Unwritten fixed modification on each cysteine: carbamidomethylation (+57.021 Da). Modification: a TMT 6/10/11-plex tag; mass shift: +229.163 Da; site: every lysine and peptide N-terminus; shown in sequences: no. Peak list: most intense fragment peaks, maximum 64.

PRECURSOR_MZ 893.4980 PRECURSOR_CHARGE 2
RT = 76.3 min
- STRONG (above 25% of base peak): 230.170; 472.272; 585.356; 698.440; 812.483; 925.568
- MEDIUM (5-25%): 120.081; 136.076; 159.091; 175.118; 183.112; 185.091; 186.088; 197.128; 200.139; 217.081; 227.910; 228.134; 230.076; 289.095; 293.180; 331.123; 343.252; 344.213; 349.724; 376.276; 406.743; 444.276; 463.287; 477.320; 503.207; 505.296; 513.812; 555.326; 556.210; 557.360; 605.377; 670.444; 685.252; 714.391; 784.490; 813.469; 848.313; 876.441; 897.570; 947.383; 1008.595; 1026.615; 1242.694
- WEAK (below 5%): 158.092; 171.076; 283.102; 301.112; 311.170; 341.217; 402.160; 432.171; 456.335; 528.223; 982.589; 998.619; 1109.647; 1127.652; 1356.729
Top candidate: NQILNLTTDNANIL
Chance of being right: 0.99
Elemental formula: C74[13C]4H133N20[15N]O26
Theoretical neutral mass: 1784.9835 Da
Precursor error: -1.2 ppm
Bonds covered: 10 of 13
Taxon: Homo sapiens
Precursor neutral mass: 1784.981 Da
Order taken from the database: A11-L14
Assignments:
158.092	int(NA-CO)
186.088	int(NA)
200.139	int(LN-CO)
217.081	int(TD)
228.134	int(LN)
230.076	int(DN)
230.170	tag ion
301.112	int(DNA)
331.123	int(TDN)
341.217	y3-H2O
344.213	b1
402.160	int(TDNA)
432.171	int(TTDN)
444.276	a2
472.272	b2
557.360	a3
585.356	b3
670.444	a4
698.440	b4
784.490	a5
812.483	b5
897.570	a6
925.568	b6
998.619	a7
1008.595	b7-H2O
1026.615	b7
1109.647	b8-H2O
1127.652	b8
1242.694	b9
1356.729	b10

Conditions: The sample under study is from Homo sapiens. Conditions of this sample: strain: HEK293; material: cell lysate; treatment: anti-myc co-immunoprecipitation (PMP22 bait); extract: anti-myc immunoprecipitate; method: TMT 6-plex, MudPIT LC-MS/MS. Proteolysis: trypsin. Ions fragmented via HCD.